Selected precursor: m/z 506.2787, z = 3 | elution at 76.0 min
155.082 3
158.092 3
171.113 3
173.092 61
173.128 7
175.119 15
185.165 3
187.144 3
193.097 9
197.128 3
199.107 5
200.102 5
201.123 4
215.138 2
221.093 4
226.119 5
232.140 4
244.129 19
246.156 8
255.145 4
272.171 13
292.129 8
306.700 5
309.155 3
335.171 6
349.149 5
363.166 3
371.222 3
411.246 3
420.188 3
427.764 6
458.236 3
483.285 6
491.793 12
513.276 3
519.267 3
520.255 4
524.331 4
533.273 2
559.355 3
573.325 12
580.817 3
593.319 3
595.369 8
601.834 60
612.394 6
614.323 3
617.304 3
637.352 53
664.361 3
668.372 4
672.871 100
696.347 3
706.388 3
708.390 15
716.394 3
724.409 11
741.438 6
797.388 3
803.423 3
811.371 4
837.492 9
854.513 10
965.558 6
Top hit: TAAAGYQLEALRPR, probability 99%
Modifications: none
Molecular formula: C66H109N21O20
Explained intensity: 83%
Source protein: Beta-lactamase hydrolase-like protein phosphatase-like domain-containing protein (SPO1027, Q5LUM6)
Residues: 121-134
Taxon: Ruegeria pomeroyi
Fragment annotation:
155.082 3 b2-H2O
158.092 3 y1-NH3
171.113 3 unknown
173.092 61 b2
173.128 7 unknown
175.119 15 y1
185.165 3 unknown
187.144 3 unknown
193.097 9 int. GY-CO
197.128 3 unknown
199.107 5 unknown
200.102 5 int. AAG
201.123 4 unknown
215.138 2 unknown
221.093 4 int. GY
226.119 5 b3-H2O
232.140 4 unknown
244.129 19 b3
246.156 8 unknown
255.145 4 y2-NH3
272.171 13 y2
292.129 8 int. YQ
306.700 5 y5^2
309.155 3 unknown
335.171 6 unknown
349.149 5 int. GYQ
363.166 3 int. AAGY
371.222 3 y6^2
411.246 3 y3-NH3
420.188 3 int. AGYQ
427.764 6 y7^2
458.236 3 unknown
483.285 6 unknown
491.793 12 y8^2
513.276 3 unknown
519.267 3 unknown
520.255 4 unknown
524.331 4 y4-NH3
533.273 2 unknown
559.355 3 unknown
573.325 12 y9^2
580.817 3 unknown
593.319 3 y10-NH3^2
595.369 8 y5-NH3
601.834 60 y10^2
612.394 6 y5
614.323 3 b12-H2O^2
617.304 3 unknown
637.352 53 y11^2
664.361 3 y12-NH3^2
668.372 4 unknown
672.871 100 y12^2
696.347 3 unknown
706.388 3 unknown
708.390 15 y13^2
716.394 3 unknown
724.409 11 y6-NH3
741.438 6 y6
797.388 3 unknown
803.423 3 unknown
811.371 4 unknown
837.492 9 y7-NH3
854.513 10 y7
965.558 6 y8-NH3

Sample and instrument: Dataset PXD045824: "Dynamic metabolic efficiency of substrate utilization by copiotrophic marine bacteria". Species listed for the study: Alteromonas macleodii and Ruegeria pomeroyi DSS-3. The peptides come from proteins digested with trypsin. The instrument was Orbitrap Fusion.